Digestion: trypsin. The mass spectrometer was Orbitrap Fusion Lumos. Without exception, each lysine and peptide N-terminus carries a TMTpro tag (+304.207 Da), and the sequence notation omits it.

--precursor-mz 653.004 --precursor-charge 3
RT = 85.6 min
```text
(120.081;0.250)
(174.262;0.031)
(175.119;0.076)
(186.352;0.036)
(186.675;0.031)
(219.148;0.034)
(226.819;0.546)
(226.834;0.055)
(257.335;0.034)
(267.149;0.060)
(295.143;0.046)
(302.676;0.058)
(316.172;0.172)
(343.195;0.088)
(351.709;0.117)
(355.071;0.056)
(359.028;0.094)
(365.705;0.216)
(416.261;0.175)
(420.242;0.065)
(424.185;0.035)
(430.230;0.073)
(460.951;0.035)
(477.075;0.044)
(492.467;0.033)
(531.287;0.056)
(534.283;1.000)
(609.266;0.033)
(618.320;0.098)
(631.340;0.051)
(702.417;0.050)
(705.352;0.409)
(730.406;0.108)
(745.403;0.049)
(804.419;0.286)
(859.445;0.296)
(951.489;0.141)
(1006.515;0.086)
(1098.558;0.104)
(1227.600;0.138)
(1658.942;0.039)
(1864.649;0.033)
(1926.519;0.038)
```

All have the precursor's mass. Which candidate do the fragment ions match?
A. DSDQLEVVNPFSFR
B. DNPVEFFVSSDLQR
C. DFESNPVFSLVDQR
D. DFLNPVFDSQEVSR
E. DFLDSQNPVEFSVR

B, sequence DNPVEFFVSSDLQR. How many b and y ions does each candidate match? 2 for A, 15 for B, 3 for C, 4 for D and 2 for E.

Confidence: 99%
Identified fragments:
120.081  imm F
175.119  y1
267.149  FF-28 internal
295.143  FF internal
416.261  y3
420.242  b1
424.185  EFF internal
531.287  y4
534.283  b2
618.320  y5
631.340  b3
705.352  y6
730.406  b4
804.419  y7
859.445  b5
951.489  y8
1006.515  b6
1098.558  y9
1227.600  y10